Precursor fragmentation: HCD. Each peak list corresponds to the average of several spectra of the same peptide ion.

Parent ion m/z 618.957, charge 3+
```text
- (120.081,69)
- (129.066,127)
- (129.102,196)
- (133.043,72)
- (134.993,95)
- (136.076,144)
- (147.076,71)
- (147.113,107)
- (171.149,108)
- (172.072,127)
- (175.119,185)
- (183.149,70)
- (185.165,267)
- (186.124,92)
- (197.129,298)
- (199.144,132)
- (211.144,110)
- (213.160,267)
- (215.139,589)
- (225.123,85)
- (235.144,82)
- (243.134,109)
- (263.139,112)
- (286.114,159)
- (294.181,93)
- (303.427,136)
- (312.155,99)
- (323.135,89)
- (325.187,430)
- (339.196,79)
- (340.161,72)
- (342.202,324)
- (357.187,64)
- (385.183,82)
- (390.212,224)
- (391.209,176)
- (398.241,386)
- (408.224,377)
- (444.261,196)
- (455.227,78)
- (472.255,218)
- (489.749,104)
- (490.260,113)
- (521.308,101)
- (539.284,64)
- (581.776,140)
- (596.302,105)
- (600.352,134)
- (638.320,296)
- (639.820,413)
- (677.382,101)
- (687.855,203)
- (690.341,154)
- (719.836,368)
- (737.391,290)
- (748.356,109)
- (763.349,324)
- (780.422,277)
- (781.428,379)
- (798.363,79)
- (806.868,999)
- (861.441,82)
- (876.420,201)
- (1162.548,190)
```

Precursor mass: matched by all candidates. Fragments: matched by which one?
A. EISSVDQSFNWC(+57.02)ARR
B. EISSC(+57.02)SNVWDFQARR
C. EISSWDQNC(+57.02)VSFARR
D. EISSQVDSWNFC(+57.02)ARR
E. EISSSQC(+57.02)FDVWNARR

B; EISSC(+57.02)SNVWDFQARR. Matching b and y ions: 6 for A, 11 for B, 5 for C, 5 for D and 5 for E.

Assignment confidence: 99%
Fragment annotation: 120.081 = imm. F; 133.043 = imm. C(cam); 175.119 = y1; 215.139 = a2; 225.123 = b2-18; 243.134 = b2; 312.155 = b3-18; 339.196 = y5^2; 489.749 = y7^2; 539.284 = y8^2; 596.302 = y9^2; 639.820 = y10^2; 677.382 = y5; 719.836 = y11^2; 763.349 = y12^2; 806.868 = y13^2